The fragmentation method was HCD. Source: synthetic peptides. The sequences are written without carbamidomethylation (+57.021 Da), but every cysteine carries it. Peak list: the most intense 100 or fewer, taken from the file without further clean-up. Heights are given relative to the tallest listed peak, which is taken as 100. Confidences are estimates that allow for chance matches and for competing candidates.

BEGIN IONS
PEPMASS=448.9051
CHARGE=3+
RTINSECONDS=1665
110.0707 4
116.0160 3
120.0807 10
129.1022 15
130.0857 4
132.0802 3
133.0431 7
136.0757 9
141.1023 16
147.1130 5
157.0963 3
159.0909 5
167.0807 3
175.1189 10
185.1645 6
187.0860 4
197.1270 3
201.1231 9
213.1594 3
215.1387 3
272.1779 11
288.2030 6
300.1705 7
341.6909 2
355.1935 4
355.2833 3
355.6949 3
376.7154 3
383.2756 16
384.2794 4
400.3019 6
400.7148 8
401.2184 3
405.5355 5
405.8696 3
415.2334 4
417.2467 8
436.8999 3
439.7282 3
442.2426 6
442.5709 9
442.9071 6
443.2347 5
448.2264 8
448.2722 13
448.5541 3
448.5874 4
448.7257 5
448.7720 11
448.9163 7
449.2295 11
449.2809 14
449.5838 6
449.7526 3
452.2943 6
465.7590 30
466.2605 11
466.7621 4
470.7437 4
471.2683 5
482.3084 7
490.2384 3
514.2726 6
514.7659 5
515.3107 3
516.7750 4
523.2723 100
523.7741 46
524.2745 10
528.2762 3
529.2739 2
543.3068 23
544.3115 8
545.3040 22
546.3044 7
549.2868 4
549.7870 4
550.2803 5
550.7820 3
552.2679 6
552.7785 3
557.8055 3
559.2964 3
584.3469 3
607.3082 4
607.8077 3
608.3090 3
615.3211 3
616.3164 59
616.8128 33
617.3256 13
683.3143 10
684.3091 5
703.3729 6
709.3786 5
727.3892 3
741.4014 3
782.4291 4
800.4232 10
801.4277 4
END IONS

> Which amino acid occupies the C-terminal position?
That is arginine (R).

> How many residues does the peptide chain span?
Residues: 11.

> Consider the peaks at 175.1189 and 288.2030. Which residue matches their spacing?
Here the gap is 113.0841, a match for leucine or isoleucine (L/I) with its residue mass of 113.0841.

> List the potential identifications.
LWDTAGQERLR
Conf.: 99%

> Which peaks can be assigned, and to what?
159.0909 is imm. W | 175.1189 is y1 | 272.1779 is a2 | 288.2030 is y2 | 300.1705 is b2 | 415.2334 is y7^2 | 465.7590 is y8^2 | 466.2605 is y8^2 isotope | 466.7621 is y8^2 2nd isotope | 514.2726 is y9-H2O^2 | 523.2723 is y9^2 | 523.7741 is y9^2 isotope | 524.2745 is y9^2 2nd isotope | 607.3082 is y10-H2O^2 | 607.8077 is y10-H2O^2 isotope | 608.3090 is y10-H2O^2 2nd isotope | 616.3164 is y10^2 | 616.8128 is y10^2 isotope | 741.4014 is y6-NH3

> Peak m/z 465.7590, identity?
The m/z 465.7590 peak is y8^2, meaning the last 8 residues (TAGQERLR), charge 2+.

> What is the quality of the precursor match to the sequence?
-0.8 ppm, based on a calculated m/z of 448.9055.